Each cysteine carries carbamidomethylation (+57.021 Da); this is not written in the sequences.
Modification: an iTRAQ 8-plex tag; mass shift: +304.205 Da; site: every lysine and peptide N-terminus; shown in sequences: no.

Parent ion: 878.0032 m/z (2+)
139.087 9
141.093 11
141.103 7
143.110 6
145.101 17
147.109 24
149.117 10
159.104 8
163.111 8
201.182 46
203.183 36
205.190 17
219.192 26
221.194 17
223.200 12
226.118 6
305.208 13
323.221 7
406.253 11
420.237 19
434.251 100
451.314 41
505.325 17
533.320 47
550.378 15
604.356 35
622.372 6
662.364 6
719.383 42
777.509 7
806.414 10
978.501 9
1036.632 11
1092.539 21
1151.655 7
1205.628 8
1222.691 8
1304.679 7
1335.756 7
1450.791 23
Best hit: EVAN(deam)STANLVK
Confidence: high
Also possible: -
Molecular formula: C62[13C]14H131N19[15N]2O25
Calculated mass: 1754.0035 Da
Precursor error: -6.7 ppm
Share of listed intensity explained: 56%
Interpreted peaks: tag ion (305.208), a(1) (406.253), b(1) (434.251), y(1) (451.314), a(2) (505.325), b(2) (533.320), y(2) (550.378), b(3) (604.356), b(4) (719.383), y(4) (777.509), b(5) (806.414), b(7) (978.501), y(7) (1036.632), b(8) (1092.539), y(8) (1151.655), b(9) (1205.628), y(9) (1222.691), b(10) (1304.679)

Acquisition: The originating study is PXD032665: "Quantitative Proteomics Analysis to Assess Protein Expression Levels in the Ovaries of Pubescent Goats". Organism: Capra hircus. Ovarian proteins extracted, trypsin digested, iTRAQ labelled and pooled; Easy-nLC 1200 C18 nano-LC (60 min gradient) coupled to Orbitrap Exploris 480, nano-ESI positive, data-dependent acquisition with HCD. Experimental condition: strain: Anhui white goat; material: ovary; itraq mix: prepubertal and pubertal ovaries. The proteins had been digested by trypsin.